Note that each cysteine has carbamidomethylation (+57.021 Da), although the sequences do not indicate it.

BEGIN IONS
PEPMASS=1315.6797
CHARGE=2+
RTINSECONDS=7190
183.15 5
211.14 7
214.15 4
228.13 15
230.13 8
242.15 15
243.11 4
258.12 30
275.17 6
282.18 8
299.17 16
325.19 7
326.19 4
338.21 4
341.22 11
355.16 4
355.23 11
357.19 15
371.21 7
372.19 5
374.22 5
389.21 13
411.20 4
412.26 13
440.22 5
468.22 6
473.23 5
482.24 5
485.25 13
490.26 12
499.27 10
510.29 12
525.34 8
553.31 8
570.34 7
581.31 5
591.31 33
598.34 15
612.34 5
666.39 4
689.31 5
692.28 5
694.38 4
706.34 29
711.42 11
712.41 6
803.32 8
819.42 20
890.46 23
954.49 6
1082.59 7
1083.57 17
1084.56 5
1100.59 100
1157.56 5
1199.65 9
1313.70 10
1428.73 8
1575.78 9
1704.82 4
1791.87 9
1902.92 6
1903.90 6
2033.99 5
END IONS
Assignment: WAVQLLQSEFDNVPLALDTTNQK
Match confidence: 99%
Modifications: none
Mass error: +2.3 ppm
Matched intensity: 81%
Peak labels: 275.17 is y2, 389.21 is y3, 490.26 is y4, 591.31 is y5, 706.34 is y6, 819.42 is y7, 890.46 is y8, 1100.59 is y10, 1199.65 is y11, 1313.70 is y12, 1428.73 is y13, 1791.87 is y16, 258.12 is b2, 357.19 is b3, 485.25 is b4, 598.34 is b5, 711.42 is b6, 371.21 is y3-H2O, 372.19 is y3-NH3, 473.23 is y4-NH3, 689.31 is y6-NH3, 1082.59 is y10-H2O, 1083.57 is y10-NH3, 1902.92 is y17-NH3, 468.22 is b4-NH3, 581.31 is b5-NH3, 694.38 is b6-NH3, 230.13 is a2, 570.34 is a5, 183.15 is internal PL-CO, 211.14 is internal PL, 214.15 is internal QL-CO, 228.13 is internal VQ, 242.15 is internal QL, 243.11 is internal NQ, 282.18 is internal PLA, 299.17 is internal AVQ, 341.22 is internal VQL, 355.23 is internal QLL, 412.26 is internal AVQL, 510.29 is internal PLALD

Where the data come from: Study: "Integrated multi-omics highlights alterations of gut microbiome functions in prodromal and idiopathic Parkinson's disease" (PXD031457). Conditions of this sample: organism: human gut metagenome; material: feces. The digest was prepared with trypsin. Instrument | Q Exactive HF.